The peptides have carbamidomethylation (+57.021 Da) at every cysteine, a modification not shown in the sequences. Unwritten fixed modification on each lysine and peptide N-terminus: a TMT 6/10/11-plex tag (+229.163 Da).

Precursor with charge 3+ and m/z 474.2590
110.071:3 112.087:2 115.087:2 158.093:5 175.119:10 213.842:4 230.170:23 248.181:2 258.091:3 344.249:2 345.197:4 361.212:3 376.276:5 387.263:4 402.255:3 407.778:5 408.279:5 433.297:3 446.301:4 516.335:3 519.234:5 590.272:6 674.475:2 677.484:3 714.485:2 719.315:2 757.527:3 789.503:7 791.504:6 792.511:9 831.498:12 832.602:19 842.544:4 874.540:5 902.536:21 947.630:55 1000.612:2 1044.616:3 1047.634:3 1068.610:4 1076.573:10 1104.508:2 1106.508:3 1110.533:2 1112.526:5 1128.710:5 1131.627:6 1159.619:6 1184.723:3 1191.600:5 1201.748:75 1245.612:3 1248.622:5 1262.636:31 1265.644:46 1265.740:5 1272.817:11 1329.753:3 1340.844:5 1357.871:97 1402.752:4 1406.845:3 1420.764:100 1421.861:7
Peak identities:
- immonium R-NH3, 112.087
- y1-NH3, 158.093
- y1, 175.119
- whole tag, 230.170
- b1, 345.197
- y4, 519.234
- y5, 590.272
- y6, 719.315
- b3, 831.498
- a4, 874.540
- b4, 902.536
- y7, 1076.573
- a6, 1131.627
- b6, 1159.619
- p, 1420.764
Interpretation: DKEAPCSR
Conf.: 90%
Other candidates: nothing close
PTMs: only the fixed ones; Molecular formula: C53[13C]8H103N15[15N]2O19S; Calculated mass: 1419.7546 Da; Precursor error: +0.4 ppm; Explained intensity: 31%; Bond coverage: 6 of 7; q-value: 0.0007; Protein match: Zinc finger protein 185 (ZNF185, O15231); Residues: 312-319; Organism: Homo sapiens

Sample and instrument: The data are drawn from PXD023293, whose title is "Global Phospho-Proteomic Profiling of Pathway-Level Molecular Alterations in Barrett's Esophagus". The sample under study is from Homo sapiens. Experimental condition: material: esophageal biopsy; multiplexed: Barrett's esophagus, paired adjacent normal and non-Barrett's control biopsies. The proteins had been digested by trypsin. The instrument was Q Exactive HF-X. Fragments with a clear isotope pattern were recalculated as singly charged ions.